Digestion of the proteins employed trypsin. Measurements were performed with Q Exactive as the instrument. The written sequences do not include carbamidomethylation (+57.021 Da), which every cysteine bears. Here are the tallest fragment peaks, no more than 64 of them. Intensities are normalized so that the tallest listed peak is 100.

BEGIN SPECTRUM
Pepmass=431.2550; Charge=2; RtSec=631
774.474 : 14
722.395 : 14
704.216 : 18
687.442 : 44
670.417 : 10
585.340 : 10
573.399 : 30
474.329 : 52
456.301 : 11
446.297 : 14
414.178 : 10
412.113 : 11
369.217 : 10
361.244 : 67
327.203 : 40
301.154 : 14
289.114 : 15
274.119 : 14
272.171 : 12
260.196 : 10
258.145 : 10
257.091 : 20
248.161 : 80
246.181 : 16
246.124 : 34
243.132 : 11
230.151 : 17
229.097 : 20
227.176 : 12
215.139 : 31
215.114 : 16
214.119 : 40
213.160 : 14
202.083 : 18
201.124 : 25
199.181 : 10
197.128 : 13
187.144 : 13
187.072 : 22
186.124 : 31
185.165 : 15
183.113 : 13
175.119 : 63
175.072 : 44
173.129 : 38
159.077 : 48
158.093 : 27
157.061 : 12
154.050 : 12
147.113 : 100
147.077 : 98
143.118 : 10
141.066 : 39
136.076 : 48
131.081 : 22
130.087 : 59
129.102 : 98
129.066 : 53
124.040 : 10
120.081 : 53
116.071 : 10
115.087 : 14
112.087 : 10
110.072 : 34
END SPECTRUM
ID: SSNVLLTK
Probability correct: 0.99
Alternatives: nothing close
Modified residues: none
Formula: C37H68N10O13
Calculated mass: 860.4967 Da
Share of listed intensity explained: 44%
Backbone bonds with an ion: 7 of 7
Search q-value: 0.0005
Measured neutral mass: 860.495 Da
Stretches of unproven order: none
Annotated peaks:
| m/z | ion |
|---|---|
| 147.113 | y(1) |
| 129.102 | y(1)-H2O |
| 147.077 | a(2) |
| 248.161 | y(2) |
| 361.244 | y(3) |
| 130.087 | y(1)-NH3 |
| 474.329 | y(4) |
| 175.072 | b(2) |
| 687.442 | y(6) |
| 327.203 | int. NVL |
| 573.399 | y(5) |
| 230.151 | y(2)-H2O |
| 289.114 | b(3) |
| 301.154 | int. SNV |
| 774.474 | y(7) |
| 157.061 | b(2)-H2O |
| 670.417 | y(6)-NH3 |